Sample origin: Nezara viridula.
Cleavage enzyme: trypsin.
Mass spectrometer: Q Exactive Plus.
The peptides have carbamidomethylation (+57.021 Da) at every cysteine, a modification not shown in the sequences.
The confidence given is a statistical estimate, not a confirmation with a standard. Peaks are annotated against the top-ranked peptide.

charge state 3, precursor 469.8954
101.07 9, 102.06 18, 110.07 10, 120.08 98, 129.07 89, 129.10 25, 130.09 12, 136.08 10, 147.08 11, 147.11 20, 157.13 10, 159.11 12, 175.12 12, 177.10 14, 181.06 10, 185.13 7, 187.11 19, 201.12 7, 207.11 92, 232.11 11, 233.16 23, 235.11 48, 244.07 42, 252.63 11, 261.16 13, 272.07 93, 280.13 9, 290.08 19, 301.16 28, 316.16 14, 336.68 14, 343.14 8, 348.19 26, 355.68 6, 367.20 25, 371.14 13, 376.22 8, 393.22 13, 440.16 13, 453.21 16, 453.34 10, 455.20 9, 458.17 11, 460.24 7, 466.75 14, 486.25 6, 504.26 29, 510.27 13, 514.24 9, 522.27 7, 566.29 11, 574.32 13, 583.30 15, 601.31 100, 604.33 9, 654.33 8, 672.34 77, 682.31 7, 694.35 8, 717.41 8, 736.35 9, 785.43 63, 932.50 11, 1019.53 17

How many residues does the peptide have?
Residues: 12.

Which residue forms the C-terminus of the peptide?
The residue is lysine (K).

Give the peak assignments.
ion	m/z
y1 +K	147.11
y3 +GY	367.20
y4 +H	504.26
y4^2	252.63
y5 +P	601.31
y5^2	301.16
y6 +A	672.34
y6^2	336.68
y7 +L	785.43
y7^2	393.22
y8 +F	932.50
y8^2	466.75
y9 +S	1019.53
y9^2	510.27
b2 +EC	290.08
y1-18	129.10
y1-17	130.09
y2-17^2	147.08
y4-18	486.25
b2-18	272.07
b3-18	371.14
b4-18	458.17
a1	102.06
internal-LA-28	157.13
internal-VS-28	159.11
internal-LA	185.13
internal-VS	187.11
internal-SF-28	207.11
internal-FL-28	233.16
internal-SF	235.11
internal-FL	261.16
internal-SFL	348.19
internal-PHGY	455.20
Imm-H	110.07
Imm-F	120.08
Imm-Y	136.08

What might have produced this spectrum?
ECVSFLAPHGYK
Probability: 99%
Other contenders: nothing close

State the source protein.
alpha-amylase (NEZAVI_LOCUS2885, A0A9P0EDS8), residues 33 to 44.

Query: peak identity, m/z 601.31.
Ion y5 is the peak at m/z 601.31: the last 5 residues (PHGYK), charge 1+.